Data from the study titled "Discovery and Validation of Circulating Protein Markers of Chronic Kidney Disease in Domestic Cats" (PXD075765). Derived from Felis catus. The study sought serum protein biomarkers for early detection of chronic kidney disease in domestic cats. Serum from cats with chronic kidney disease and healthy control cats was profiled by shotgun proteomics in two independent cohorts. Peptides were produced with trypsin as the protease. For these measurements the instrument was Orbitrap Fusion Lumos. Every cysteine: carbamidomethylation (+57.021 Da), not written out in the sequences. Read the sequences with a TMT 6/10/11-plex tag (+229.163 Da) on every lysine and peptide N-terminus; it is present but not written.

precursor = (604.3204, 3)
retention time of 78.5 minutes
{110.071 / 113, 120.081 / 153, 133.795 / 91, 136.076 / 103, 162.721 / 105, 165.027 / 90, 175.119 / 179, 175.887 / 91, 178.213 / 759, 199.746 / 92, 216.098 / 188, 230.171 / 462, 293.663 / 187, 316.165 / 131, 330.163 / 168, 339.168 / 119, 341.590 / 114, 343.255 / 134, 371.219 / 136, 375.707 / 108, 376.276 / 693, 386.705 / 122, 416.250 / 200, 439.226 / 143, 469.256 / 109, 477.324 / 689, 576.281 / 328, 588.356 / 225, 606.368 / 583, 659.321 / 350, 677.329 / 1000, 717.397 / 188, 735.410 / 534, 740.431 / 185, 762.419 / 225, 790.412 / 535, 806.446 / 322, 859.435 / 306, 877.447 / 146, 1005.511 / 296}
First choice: WCTISQAEETK (firm, 99%)
Modified residues: only the fixed ones
Chemical formula: C73[13C]8H129N17[15N]2O25S
Calculated mass: 1809.9337 Da
Precursor error: +3.1 ppm
Bond coverage: 10 of 10
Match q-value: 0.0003
From protein: Lactotransferrin (LTF, A0ABI7ZHK1)
Protein positions: 27-37
Labelled peaks:
{110.071 / 113 ?, 120.081 / 153 ?, 133.795 / 91 ?, 136.076 / 103 ?, 162.721 / 105 ?, 165.027 / 90 ?, 175.119 / 179 ?, 175.887 / 91 ?, 178.213 / 759 ?, 199.746 / 92 ?, 216.098 / 188 SQ internal, 230.171 / 462 whole tag, 293.663 / 187 ?, 316.165 / 131 ?, 330.163 / 168 ?, 339.168 / 119 ?, 341.590 / 114 ?, 343.255 / 134 ?, 371.219 / 136 ?, 375.707 / 108 ?, 376.276 / 693 y_1, 386.705 / 122 ?, 416.250 / 200 b_1, 439.226 / 143 ?, 469.256 / 109 ?, 477.324 / 689 y_2, 576.281 / 328 b_2, 588.356 / 225 y_3-H2O, 606.368 / 583 y_3, 659.321 / 350 b_3-H2O, 677.329 / 1000 b_3, 717.397 / 188 y_4-H2O, 735.410 / 534 y_4, 740.431 / 185 ?, 762.419 / 225 a_4, 790.412 / 535 b_4, 806.446 / 322 y_5, 859.435 / 306 b_5-H2O, 877.447 / 146 b_5, 1005.511 / 296 b_6}